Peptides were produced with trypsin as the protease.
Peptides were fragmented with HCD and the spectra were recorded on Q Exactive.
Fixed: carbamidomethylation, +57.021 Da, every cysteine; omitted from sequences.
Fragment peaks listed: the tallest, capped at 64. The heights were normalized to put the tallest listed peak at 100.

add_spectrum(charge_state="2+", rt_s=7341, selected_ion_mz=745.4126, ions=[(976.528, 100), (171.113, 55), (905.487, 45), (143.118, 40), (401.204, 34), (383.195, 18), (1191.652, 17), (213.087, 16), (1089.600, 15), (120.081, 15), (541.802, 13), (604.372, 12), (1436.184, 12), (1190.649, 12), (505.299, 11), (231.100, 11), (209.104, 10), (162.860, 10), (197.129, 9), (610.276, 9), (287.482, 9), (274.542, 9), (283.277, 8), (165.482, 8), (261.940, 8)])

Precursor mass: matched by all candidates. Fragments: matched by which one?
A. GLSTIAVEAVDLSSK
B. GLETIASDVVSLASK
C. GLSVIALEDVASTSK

B, peptide GLETIASDVVSLASK. b and y ions matched: 1 for A, 8 for B and 1 for C.

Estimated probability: 99%
Ion assignments: 976.53 is y10; 171.11 is b2; 905.49 is y9; 143.12 is a2; 401.20 is b4; 383.20 is b4-H2O; 1089.60 is y11; 604.37 is y6; 1190.65 is y12; 505.30 is y5